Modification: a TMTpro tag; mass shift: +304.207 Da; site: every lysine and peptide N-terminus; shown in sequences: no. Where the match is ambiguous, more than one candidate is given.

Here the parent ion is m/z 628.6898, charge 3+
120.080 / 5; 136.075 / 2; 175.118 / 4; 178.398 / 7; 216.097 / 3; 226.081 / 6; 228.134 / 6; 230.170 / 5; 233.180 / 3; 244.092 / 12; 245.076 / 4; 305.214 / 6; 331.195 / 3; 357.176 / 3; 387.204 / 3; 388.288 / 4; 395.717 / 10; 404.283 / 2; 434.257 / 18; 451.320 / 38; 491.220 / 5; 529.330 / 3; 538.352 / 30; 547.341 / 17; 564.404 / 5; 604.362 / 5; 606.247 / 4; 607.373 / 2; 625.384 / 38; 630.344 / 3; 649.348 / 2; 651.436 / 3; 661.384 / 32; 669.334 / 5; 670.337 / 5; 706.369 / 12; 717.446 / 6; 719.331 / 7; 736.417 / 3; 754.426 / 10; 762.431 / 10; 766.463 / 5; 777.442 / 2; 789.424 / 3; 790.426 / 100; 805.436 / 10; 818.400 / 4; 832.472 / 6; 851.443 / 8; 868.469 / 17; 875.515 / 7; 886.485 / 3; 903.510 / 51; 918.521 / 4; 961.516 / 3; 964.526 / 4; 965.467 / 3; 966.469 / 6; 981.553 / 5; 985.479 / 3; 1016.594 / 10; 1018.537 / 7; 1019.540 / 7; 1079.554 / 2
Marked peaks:
b4	790.426
b5	903.510
y3	625.384
y1	451.320
b3	661.384
y2	538.352
b1	434.257
y5	868.469
b2	547.341
int. NE	244.092
a4	762.431
b6	1016.594
y4	754.426
y5-17	851.443
a5	875.515
tag ion	305.214
int. NE-18	226.081
int. LN	228.134
y6	981.553
y6-17	964.526
y4-18	736.417
int. NE-28	216.097
b5-17	886.485
int. LNE	357.176
b2-18	529.330
y3-18	607.373
First choice: ELNELLNESSK
Match confidence: 0.99
Modifications: only the fixed ones
Theoretical neutral mass: 1883.0497 Da
Precursor mass error: -1.1 ppm
Backbone bonds with an ion: 10 of 10
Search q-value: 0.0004
From protein: Pre-mRNA-splicing factor CWC25 (CWC25, P53854)
Order taken from the database: none

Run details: Source organism: Saccharomyces cerevisiae. Conditions of this sample: strain: W303; material: cells; genotype: wild type; medium: YEPD (yeast extract, peptone, glucose); method: TMT isobaric labelling. Digestion was done with trypsin. Fragmentation mode: HCD.